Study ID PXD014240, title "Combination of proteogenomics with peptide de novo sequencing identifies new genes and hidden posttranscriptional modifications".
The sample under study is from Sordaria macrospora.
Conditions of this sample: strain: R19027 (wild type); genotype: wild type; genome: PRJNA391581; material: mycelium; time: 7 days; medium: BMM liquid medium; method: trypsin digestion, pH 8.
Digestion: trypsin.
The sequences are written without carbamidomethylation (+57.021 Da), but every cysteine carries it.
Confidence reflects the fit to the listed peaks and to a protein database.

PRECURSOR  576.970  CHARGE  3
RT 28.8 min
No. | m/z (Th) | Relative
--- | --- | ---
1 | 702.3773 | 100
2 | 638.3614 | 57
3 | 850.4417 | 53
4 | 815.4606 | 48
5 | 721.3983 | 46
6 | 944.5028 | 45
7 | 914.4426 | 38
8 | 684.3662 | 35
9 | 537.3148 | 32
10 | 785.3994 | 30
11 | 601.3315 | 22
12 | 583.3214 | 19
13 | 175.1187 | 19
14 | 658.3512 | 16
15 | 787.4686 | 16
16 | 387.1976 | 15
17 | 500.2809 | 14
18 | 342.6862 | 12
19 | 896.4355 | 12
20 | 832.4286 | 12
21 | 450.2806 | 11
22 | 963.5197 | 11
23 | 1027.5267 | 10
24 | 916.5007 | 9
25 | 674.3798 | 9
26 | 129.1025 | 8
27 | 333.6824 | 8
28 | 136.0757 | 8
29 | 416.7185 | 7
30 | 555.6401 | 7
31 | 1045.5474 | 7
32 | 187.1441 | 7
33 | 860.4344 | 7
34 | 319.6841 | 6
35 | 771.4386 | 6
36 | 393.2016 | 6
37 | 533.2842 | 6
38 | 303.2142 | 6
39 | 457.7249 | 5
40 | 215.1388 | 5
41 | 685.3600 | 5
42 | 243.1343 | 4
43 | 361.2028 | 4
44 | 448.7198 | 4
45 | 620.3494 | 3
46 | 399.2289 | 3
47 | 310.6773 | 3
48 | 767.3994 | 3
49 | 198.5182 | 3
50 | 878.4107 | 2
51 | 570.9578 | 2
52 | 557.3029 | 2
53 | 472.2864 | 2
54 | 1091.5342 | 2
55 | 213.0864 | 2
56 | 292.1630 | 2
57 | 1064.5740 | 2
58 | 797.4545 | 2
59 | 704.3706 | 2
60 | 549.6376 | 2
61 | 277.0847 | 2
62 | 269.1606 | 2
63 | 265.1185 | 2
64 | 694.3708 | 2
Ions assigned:
m/z 175.1187: y1 +R
m/z 303.2142: y2 +K
m/z 450.2806: y3 +F
m/z 537.3148: y4 +S
m/z 269.1606: y4++
m/z 638.3614: y5 +T
m/z 319.6841: y5++
m/z 785.3994: y6 +M[Oxidation]
m/z 393.2016: y6++
m/z 914.4426: y7 +E
m/z 457.7249: y7++
m/z 1027.5267: y8 +L
m/z 387.1976: b3 +RTE
m/z 500.2809: b4 +L
m/z 601.3315: b5 +T
m/z 702.3773: b6 +T
m/z 815.4606: b7 +L
m/z 944.5028: b8 +E
m/z 1091.5342: b9 +M[Oxidation]
m/z 620.3494: y5-H2O
m/z 310.6773: y5-H2O++
m/z 721.3983: y6-CH4SO
m/z 361.2028: y6-CH4SO++
m/z 850.4417: y7-CH4SO
m/z 896.4355: y7-H2O
m/z 448.7198: y7-H2O++
m/z 963.5197: y8-CH4SO
m/z 1064.5740: y9-CH4SO
m/z 583.3214: b5-H2O
m/z 292.1630: b5-H2O++
m/z 684.3662: b6-H2O
m/z 685.3600: b6-NH3
m/z 342.6862: b6-H2O++
m/z 797.4545: b7-H2O
m/z 399.2289: b7-H2O++
m/z 472.2864: a4
m/z 674.3798: a6
m/z 787.4686: a7
m/z 555.6401: precursor-CH4SO+++
m/z 570.9578: precursor-H2O+++
m/z 187.1441: internal LT-CO
m/z 215.1388: internal LT
m/z 243.1343: internal EL
m/z 277.0847: internal EM[Oxidation]
Proposed peptide: RTELTTLEM[Oxidation]TSFKR
Match probability: 99%
Competing matches: none found
PTMs: oxidation on M9
Share of listed intensity explained: 86%
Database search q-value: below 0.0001
Protein: Heterokaryon incompatibility domain-containing protein (SMACR_08522, A0A8S8ZHQ2)
Position in protein: 614-627
Taxon: Sordaria macrospora
Observed mass: 1727.888 Da